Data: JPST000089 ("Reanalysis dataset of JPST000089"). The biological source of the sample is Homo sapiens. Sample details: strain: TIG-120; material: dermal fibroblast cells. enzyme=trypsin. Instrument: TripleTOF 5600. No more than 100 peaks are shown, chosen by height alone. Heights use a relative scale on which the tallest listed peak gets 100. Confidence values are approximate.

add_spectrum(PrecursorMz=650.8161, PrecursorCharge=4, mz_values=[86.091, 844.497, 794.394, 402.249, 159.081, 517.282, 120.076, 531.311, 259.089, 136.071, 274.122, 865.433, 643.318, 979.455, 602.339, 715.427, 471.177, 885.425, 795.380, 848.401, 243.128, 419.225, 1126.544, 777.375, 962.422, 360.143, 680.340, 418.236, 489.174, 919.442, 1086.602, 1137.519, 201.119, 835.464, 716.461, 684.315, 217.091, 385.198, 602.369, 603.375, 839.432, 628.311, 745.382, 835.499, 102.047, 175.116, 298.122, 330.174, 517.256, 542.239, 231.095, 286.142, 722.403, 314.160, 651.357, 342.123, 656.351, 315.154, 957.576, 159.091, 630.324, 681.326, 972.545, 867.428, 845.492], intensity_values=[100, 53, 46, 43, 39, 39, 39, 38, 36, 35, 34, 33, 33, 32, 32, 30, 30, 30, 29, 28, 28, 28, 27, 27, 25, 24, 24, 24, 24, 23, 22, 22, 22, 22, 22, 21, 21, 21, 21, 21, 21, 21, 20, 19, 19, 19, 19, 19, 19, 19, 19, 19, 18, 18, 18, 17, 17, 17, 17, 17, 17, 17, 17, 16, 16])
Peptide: ETEEITSLWQGSLFNANYDVQR (very high, 99%)
Mods: none | Monoisotopic mass: 2599.2191 Da | Mass error: +6.2 ppm | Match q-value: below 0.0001 | Source protein: LRP chaperone MESD (MESD, Q14696) | Species: Homo sapiens | Measured neutral mass: 2599.235 Da
Peak annotations: 159.09 [Imm-W], 175.12 [y1], 231.10 [b2], 342.12 [b3-H2O], 360.14 [b3], 402.25 [y3], 471.18 [b4-H2O], 489.17 [b4], 517.28 [y4], 680.34 [y5], 794.39 [y6], 848.40 [y7-NH3], 865.43 [y7], 885.43 [b8-H2O], 962.42 [y8-NH3], 979.46 [y8], 1126.54 [y9]